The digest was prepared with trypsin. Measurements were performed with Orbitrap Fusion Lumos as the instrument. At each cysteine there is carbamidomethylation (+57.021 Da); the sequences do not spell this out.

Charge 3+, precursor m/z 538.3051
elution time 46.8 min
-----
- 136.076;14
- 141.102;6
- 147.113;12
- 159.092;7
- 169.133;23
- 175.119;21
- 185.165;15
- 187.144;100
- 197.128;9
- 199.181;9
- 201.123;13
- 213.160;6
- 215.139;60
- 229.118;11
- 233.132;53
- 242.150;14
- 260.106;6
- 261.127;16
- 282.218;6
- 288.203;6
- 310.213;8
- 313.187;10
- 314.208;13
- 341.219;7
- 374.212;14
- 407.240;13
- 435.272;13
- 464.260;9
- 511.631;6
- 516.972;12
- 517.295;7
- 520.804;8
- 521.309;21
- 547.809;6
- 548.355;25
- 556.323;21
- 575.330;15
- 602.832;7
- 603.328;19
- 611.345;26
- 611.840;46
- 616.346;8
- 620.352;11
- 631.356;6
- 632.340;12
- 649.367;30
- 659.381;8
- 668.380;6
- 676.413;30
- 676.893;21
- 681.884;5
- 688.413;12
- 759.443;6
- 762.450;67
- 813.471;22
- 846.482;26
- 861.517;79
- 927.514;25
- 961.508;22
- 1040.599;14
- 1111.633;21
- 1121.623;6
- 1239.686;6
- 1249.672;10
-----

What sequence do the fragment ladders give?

The precursor at m/z 538.3051, charge 3+, has a neutral mass of 1611.893 Da.

y ladder from the C-terminus, baseline water + proton = 19.018:
y1 175.119: +156.101 = R
y2 288.203: +113.084 = L/I
y3 435.272: +147.069 = F
y4 548.355: +113.083 = L/I
y5 676.413: +128.058 = Q
y6 813.471: +137.058 = H
y7 927.514: +114.043 = N
y8 1040.599: +113.085 = L/I
y9 1111.633: +71.034 = A
y10 1239.686: +128.053 = Q
Gap from the last y ion to MH+: 373.21 = an unresolved gap

b series, reading in from the N-terminus, initial value a proton (1.007):
b2 261.127: +260.120 = possibly L/I + M(+15.99), or P + Y
b3 374.212: +113.085 = L/I

Partial sequence: [260.120]LQALNHQLFLR. L is written for L/I.

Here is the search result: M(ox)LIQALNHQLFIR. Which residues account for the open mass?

- M(ox)L: calculated 260.119, observed 260.120
Whole peptide: calculated 1611.892 Da, measured 1611.893.

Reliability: confident, 99%
Fragment assignments:
a(2)	233.13
y(10)-NH3++	611.84
y(5)	676.41
y(7)	927.51
y(4)	548.36
y(6)	813.47
y(9)	1111.63
y(11)++	676.89
y(1)	175.12
y(9)++	556.32
b(2)	261.13
y(8)	1040.60
b(3)	374.21
y(3)	435.27
y(6)++	407.24
prec-CH4SO+++	516.97
y(10)++	620.35
internal-IQA	313.19
b(2)-CH4SO	197.13
y(7)++	464.26
y(8)++	520.80
b(3)-CH4SO	310.21
y(5)-NH3	659.38
y(2)	288.20
y(9)-NH3++	547.81
b(6)-H2O	668.38
y(10)	1239.69